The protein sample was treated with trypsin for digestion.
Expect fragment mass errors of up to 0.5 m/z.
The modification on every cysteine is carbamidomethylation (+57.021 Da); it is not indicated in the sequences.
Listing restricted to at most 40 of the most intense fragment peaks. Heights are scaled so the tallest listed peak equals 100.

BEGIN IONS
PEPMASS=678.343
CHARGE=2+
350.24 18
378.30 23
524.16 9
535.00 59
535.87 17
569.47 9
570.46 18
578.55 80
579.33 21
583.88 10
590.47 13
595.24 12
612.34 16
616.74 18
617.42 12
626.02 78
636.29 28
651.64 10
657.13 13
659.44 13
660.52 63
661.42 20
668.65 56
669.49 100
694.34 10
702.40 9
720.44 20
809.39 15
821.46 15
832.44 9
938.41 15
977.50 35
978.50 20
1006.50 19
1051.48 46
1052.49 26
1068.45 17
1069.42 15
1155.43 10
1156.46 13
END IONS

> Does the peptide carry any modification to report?
No, none to report.

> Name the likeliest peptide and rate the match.
SEGLHAVDEIKAS, 99%

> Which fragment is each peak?
  832.44 y8
  570.46 y11^2
  524.16 b5
  595.24 b6
  694.34 b7
  809.39 b8
  938.41 b9
  1051.48 b10
  590.47 b11^2
  626.02 b12^2 or y12-H2O^2
  669.49 parent-H2O^2
  1052.49 b10 iso1

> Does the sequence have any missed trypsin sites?
It contains 1, located after K11.

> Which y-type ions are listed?
y8 and y11.

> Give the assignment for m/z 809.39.
For m/z 809.39, the assignment is b8: the first 8 residues (SEGLHAVD), charge 1+.

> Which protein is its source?
Saccharopine dehydrogenase (NAD(+), L-glutamate-forming) (A0A8W8LL21), residues 961 to 973 (not unique: other genes encoding it, 1).